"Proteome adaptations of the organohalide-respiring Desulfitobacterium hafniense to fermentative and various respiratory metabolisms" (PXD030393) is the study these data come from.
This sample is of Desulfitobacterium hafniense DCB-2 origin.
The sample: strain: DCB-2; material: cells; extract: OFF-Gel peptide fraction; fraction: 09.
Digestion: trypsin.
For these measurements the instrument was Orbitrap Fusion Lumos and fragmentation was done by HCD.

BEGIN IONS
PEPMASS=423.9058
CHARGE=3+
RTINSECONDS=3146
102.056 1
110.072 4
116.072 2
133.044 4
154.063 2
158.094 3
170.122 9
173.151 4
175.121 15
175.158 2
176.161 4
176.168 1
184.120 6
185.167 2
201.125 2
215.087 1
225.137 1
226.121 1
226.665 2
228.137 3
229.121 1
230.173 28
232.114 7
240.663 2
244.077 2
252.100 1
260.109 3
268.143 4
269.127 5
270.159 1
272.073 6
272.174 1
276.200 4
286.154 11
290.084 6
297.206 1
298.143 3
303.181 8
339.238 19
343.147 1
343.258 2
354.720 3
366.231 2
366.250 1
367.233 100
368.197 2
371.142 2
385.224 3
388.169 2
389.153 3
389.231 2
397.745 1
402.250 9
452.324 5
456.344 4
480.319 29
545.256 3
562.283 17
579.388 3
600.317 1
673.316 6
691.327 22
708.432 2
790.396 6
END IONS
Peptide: [TMT6plex]-HIVEC[Carbamidomethyl]VQR
Confidence in the match: 99%
Alternative assignments: n/a
PTMs: a TMT 6/10/11-plex tag on the N-terminus and carbamidomethylation on C5
Monoisotopic mass: 1268.6862 Da
Bonds covered: 7 of 7
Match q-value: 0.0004
Species: Desulfitobacterium hafniense
Measured neutral mass: 1268.696 Da
Ion assignments: y1 = 175.121, y2 = 303.181, y3 = 402.250, y4 = 562.283, y5 = 691.327, y6 = 790.396, b1 = 367.233, b1²⁺ = 184.120, b2 = 480.319, b2²⁺ = 240.663, b3 = 579.388, b4 = 708.432, b4²⁺ = 354.720, y1-NH3 = 158.094, y2-NH3 = 286.154, y3-NH3 = 385.224, y4-NH3 = 545.256, y5-H2O = 673.316, a1 = 339.238, a2 = 452.324, internal VE-CO = 201.125, internal VQ = 228.137, internal VE = 229.121, internal C[Carbamidomethyl]V-CO = 232.114, internal C[Carbamidomethyl]V = 260.109, internal EC[Carbamidomethyl]-H2O = 272.073, internal EC[Carbamidomethyl] = 290.084, internal VEC[Carbamidomethyl]-H2O = 371.142, internal C[Carbamidomethyl]VQ = 388.169, internal VEC[Carbamidomethyl] = 389.153, imm E = 102.056, imm H = 110.072, imm C(cam) = 133.044, intact tag = 230.173